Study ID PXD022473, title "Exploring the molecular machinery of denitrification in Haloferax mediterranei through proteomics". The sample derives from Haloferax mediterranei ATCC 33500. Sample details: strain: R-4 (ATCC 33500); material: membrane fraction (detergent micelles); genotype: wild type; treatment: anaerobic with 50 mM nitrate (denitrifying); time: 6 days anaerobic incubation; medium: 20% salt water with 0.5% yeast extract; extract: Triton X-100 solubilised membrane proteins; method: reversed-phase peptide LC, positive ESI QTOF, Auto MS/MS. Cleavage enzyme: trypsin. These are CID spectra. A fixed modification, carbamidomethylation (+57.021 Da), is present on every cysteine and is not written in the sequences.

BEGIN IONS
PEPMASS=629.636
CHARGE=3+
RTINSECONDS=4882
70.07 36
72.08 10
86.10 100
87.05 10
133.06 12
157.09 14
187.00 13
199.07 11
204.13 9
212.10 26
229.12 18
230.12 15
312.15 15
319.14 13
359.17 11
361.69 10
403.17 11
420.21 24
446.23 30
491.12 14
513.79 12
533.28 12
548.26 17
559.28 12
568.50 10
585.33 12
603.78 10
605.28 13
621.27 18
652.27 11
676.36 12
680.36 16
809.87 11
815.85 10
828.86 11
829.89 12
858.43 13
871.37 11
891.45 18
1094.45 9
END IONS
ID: LDGDVHIMDPNFLMNR
Confidence: good, 90%
PTMs: none | Chemical formula: C81H127N23O25S2 | Calculated monoisotopic mass: 1885.8815 Da | Cleavages seen: 5 of 15 | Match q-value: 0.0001 | Measured neutral mass: 1885.886 Da | Order not fixed by the main ion series: L1-D2, G3-H6, I7-D9, P10-N11, L13-R16
Fragment ions:
533.28 → y4
680.36 → y5
891.45 → y7
446.23 → y7++
829.89 → y14++
229.12 → b2
319.14 → b6++
403.17 → y3-NH3
212.10 → internal PN
359.17 → internal PNF
70.07 → imm(P)
72.08 → imm(V)
86.10 → imm(L/I)
87.05 → imm(N)